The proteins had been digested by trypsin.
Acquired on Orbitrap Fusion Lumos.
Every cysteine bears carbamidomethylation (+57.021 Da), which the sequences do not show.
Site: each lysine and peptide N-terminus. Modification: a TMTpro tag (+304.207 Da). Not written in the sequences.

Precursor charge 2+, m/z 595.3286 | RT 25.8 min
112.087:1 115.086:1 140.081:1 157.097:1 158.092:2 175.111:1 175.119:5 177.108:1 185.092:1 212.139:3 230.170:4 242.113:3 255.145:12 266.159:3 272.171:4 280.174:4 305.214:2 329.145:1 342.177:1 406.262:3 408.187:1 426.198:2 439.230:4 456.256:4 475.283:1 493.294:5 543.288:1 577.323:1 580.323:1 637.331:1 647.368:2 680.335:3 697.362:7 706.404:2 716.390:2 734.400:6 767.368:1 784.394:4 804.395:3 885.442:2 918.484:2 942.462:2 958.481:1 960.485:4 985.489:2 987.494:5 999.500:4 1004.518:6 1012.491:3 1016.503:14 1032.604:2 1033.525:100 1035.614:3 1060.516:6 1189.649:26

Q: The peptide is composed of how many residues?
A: Residues: 9.

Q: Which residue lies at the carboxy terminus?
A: Arginine (R)

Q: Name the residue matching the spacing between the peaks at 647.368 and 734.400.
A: Difference 87.032, in line with serine (S) (residue mass 87.032).

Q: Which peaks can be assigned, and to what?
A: 175.119 [y1]; 272.171 [y2]; 456.256 [y4]; 543.288 [y5]; 697.362 [y7]; 784.394 [y8]; 406.262 [b1]; 493.294 [b2]; 647.368 [b4]; 734.400 [b5]; 918.484 [b7]; 158.092 [y1-NH3]; 255.145 [y2-NH3]; 342.177 [y3-NH3]; 439.230 [y4-NH3]; 680.335 [y7-NH3]; 767.368 [y8-NH3]; 475.283 [b2-H2O]; 716.390 [b5-H2O]; 706.404 [a5]; 1189.649 [p]; 242.113 [int. SPG]; 329.145 [int. SPGS]; 426.198 [int. PGSPS]; 112.087 [immonium R-NH3]; 305.214 [whole tag]

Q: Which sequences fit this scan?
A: TSPGSPSPR 99%